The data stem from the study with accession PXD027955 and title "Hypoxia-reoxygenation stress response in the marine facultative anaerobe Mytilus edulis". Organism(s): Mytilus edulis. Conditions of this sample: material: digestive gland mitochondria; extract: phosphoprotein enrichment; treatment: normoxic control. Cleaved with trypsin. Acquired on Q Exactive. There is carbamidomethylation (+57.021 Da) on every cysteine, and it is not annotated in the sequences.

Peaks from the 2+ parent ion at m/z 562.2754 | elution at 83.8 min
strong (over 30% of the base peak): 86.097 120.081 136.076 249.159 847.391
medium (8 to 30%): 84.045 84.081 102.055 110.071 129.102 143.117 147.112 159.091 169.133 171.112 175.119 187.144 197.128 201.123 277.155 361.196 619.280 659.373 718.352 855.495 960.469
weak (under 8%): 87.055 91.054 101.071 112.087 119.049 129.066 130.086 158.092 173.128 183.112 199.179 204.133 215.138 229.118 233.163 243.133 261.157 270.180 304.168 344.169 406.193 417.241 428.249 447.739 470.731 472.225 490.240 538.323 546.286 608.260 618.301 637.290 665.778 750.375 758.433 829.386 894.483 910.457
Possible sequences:
1. YLEVEEWR 0.99
Mods: none
Mass error: +1.5 ppm
Bonds covered: 7 of 7
Protein: Transcription elongation factor, mitochondrial (MEDL_20937, A0A8S3RD61)
Location: 237-244
Protein's organism: Mytilus edulis
Annotation: 84.045 Imm-E-H2O | 86.097 Imm-L/I | 102.055 Imm-E | 112.087 Imm-R-NH3 | 136.076 Imm-Y | 158.092 y1-NH3 | 159.091 Imm-W | 175.119 y1 | 201.123 int. EV-CO | 215.138 int. LE-CO | 229.118 int. EV | 243.133 int. LE | 249.159 a2 | 277.155 b2 | 344.169 y2-NH3 | 361.196 y2 | 406.193 b3 | 472.225 y3-H2O | 490.240 y3 | 619.280 y4 | 718.352 y5 | 829.386 y6-H2O | 847.391 y6 | 960.469 y7